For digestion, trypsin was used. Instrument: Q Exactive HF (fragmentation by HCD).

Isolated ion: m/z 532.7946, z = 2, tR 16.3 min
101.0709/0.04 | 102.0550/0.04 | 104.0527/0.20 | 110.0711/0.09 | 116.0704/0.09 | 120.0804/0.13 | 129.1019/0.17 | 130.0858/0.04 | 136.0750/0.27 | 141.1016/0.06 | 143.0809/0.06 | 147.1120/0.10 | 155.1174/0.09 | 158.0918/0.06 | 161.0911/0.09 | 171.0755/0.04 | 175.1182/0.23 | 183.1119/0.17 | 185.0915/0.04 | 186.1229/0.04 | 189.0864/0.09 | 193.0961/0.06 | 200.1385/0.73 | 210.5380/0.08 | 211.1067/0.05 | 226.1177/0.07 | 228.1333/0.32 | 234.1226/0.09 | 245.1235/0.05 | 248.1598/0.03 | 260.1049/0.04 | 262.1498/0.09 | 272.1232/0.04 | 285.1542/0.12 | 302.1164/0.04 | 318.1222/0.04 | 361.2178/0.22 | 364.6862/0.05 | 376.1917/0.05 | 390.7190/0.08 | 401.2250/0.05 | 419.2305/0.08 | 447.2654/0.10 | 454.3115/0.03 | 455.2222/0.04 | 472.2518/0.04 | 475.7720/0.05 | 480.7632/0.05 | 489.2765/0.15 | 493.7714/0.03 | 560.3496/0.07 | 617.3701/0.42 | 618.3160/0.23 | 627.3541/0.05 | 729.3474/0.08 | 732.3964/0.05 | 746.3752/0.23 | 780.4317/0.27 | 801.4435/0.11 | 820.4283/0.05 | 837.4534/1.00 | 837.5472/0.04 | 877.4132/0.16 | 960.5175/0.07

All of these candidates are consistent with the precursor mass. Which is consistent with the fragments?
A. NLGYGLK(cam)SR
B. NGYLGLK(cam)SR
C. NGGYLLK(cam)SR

A. Ion types: b and y; matched: 13 for A, 7 for B and 6 for C.

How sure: strong
Assigned peaks: y7 at 837.45, a2 at 200.14, y5 at 617.37, b2 at 228.13, imm Y at 136.08, y6 at 780.43, b6 at 618.32, y1 at 175.12, b3 at 285.15, y3 at 447.27, y2 at 262.15, y7²⁺ at 419.23, y6²⁺ at 390.72, y4 at 560.35, y1-NH3 at 158.09, y2-NH3 at 245.12, b2-NH3 at 211.11, y7-NH3 at 820.43, y8²⁺ at 475.77